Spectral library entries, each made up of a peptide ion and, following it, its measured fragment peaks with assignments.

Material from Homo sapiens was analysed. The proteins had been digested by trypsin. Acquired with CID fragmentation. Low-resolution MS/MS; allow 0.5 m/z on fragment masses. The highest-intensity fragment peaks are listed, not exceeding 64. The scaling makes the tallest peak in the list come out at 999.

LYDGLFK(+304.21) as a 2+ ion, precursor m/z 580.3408
249.2	66	a2
277.2	39	b2
284.2	17	?
286.3	59	?
387.7	14	?
388.3	28	?
392.2	64	b3
393.2	14	b3 M+1
399.2	59	?
403.1	14	?
404.2	30	?
431.3	43	b4-H2O
433.3	17	?
442.4	37	y5(2+)
449.3	54	b4
450.3	19	b4 M+1
451.4	617	y1
452.3	47	y1 M+1
459.5	19	?
461.4	20	?
463.7	15	?
467.1	18	?
487.6	18	?
492.3	19	?
508.4	17	?
514.5	21	?
515.4	19	?
516.3	18	?
517.4	64	?
523.9	35	y6(2+)
534.3	120	a5
535.4	23	?
544.3	53	b5-H2O
546.4	23	?
548.7	19	?
550.6	19	?
551.3	17	?
557.4	39	?
559.5	38	?
560.6	24	?
561.7	45	?
562.4	476	b5
563.5	27	b5 M+1
566.6	16	?
570.8	53	?
571.6	184	precursor-H2O(2+)
597.5	20	?
598.4	999	y2
599.4	142	y2 M+1
635.2	20	?
641.5	14	?
644.9	52	?
664.5	21	?
681.4	53	a6
691.4	45	b6-H2O
692.3	18	b6-H2O M+1
708.1	19	?
709.4	236	b6
710.5	28	b6 M+1
711.6	66	y3
768.6	120	y4
783.6	19	?
883.6	170	y5
884.4	16	?
Est. probability: 0.99

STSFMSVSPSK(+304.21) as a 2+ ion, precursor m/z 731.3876
451.4	78	y1
520.4	29	?
536.2	43	b5-H2O
538.5	49	y2
548.5	47	?
549.5	32	?
550.5	31	?
554.3	38	b5
555.3	24	?
573.4	190	?
574.3	27	?
591.3	94	?
593.9	52	y8(2+)
603.4	28	?
605.3	77	?
620.6	36	?
623.4	29	b6-H2O
634.6	41	?
635.5	922	y3
636.6	90	y3 M+1
637.7	26	?
641.3	55	?
660.4	83	?
667.3	37	?
677.6	24	?
678.4	28	?
686.4	64	?
687.4	32	?
690.7	25	?
692.7	28	?
695.8	32	?
698.8	89	?
699.6	955	?
702.9	24	?
704.4	217	?
705.4	65	?
707.3	33	?
710.3	147	?
712.3	31	?
713.6	58	?
715.8	68	?
721.6	43	?
722.6	999	?
723.5	98	?
750.0	32	?
773.5	35	?
774.5	29	?
777.3	26	?
791.5	146	?
792.5	62	?
809.5	218	b8-H2O
810.4	41	b8-H2O M+1
821.7	102	y5
827.4	176	b8
828.3	29	b8 M+1
897.1	30	?
908.7	140	y6
1011.7	53	b10
1039.7	55	y7
1044.7	26	?
1300.8	27	?
1301.7	34	?
1305.8	36	?
1306.9	30	?
Est. probability: 0.99